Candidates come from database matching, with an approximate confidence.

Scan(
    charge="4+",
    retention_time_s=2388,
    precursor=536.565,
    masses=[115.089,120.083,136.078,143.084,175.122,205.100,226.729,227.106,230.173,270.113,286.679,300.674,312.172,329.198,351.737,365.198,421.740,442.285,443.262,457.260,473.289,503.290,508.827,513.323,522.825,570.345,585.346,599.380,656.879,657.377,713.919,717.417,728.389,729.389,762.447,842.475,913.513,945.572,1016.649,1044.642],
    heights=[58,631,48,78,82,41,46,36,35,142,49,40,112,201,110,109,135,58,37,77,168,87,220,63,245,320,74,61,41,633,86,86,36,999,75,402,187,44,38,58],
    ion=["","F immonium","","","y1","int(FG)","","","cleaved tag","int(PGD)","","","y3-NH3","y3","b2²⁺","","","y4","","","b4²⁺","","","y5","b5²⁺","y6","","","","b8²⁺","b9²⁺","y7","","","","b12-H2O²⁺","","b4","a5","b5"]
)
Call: [TMT6plex]-K[TMT6plex]DWGVPGDLFGALPGR
Confidence in the match: 99%
Modified residues: a TMT 6/10/11-plex tag on the N-terminus and a TMT 6/10/11-plex tag on K1; Backbone bonds with an ion: 10 of 15; Order not shown by the fragments: K1-D2, W3-G4, P6-D8, P14-G15

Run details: Source species: Arabidopsis thaliana. Digestion of the proteins employed trypsin. Setup: Q Exactive, HCD.